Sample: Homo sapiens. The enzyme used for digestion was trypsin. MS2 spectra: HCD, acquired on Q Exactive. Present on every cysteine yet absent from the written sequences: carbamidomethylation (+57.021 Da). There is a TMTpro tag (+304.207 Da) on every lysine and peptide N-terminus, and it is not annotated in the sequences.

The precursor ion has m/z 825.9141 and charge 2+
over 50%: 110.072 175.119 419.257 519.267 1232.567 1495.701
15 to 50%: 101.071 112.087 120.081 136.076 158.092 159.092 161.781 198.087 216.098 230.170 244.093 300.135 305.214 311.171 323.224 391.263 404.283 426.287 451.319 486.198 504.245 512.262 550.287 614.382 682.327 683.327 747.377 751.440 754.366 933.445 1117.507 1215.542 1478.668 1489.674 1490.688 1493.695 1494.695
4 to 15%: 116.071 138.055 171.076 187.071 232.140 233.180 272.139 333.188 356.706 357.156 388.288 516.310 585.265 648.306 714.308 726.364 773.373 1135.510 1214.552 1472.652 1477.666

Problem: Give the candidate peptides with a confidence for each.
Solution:
  NPW[+15.9949]GEVEWTGR | 90%

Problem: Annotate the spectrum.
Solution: 419.257 [b1+], 1232.567 [y10+], 519.267 [y4+], 175.119 [y1+], 305.214 [tag ion], 747.377 [y6+], 391.263 [a1+], 486.198 [int. PW[+15.9949]GE], 1117.507 [y9-H2O+], 159.092 [Imm-W], 158.092 [y1-NH3+], 933.445 [y8+], 1215.542 [y10-NH3+], 112.087 [Imm-R-NH3], 232.140 [y2+], 516.310 [b2+], 648.306 [y5+], 333.188 [y3+], 714.308 [int. PW[+15.9949]GEVE], 357.156 [int. PW[+15.9949]G], 585.265 [int. PW[+15.9949]GEV], 1214.552 [y10-H2O+], 1135.510 [y9+]